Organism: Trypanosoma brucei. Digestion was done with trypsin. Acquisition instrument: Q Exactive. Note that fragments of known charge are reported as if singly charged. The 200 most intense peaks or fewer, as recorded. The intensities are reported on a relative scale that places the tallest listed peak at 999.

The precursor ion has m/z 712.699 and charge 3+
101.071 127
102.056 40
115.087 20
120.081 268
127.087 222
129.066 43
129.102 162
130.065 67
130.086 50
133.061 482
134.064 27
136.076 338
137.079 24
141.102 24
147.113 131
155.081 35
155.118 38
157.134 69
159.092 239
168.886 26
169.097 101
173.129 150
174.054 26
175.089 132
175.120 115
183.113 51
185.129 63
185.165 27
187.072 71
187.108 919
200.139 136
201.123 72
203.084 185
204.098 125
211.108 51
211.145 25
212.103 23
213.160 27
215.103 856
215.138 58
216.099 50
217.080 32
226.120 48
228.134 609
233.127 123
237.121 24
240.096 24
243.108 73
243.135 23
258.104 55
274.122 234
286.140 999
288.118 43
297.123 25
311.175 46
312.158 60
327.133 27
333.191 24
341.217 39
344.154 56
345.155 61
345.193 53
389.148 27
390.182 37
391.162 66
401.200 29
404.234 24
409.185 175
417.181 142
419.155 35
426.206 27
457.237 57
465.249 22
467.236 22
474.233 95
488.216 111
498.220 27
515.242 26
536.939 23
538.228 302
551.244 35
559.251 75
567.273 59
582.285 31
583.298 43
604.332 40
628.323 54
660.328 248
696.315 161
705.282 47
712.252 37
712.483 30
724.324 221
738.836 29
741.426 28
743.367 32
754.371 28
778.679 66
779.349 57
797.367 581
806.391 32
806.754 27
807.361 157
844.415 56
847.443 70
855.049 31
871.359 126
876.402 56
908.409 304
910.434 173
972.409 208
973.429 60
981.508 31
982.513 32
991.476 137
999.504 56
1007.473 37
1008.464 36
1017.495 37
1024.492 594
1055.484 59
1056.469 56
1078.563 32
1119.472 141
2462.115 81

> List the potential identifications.
- INLSEALGNSINLTEEQYK (firm)

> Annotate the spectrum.
imm Q (101.071), imm E (102.056), y1-H2O (129.102), y1-NH3 (130.086), imm Y (136.076), imm Y isotope (137.079), y1 (147.113), a2 (200.139), b2-NH3 (211.108), b2 (228.134), SEA internal (288.118), b3 (341.217), y6-H2O++ (390.182), LSEA internal (401.200), y4 (567.273), b6 (628.323), y5 (696.315), b7 (741.426), y6-H2O (779.349), y6 (797.367), y7 (910.434), b10-H2O (981.508), b10-H2O isotope (982.513), b10 (999.504), y8-NH3 (1007.473), y8 (1024.492)

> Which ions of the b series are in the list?
b2, b3, b6, b7 and b10.

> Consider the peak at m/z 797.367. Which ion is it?
It is y6 at m/z 797.367: the last 6 residues (TEEQYK), charge 1+.

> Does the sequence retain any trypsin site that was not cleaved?
No site was missed.

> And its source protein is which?
Hydroxymethylglutaryl-CoA synthase (Tb08.11J15.640, Q57YL2), residues 436 to 454.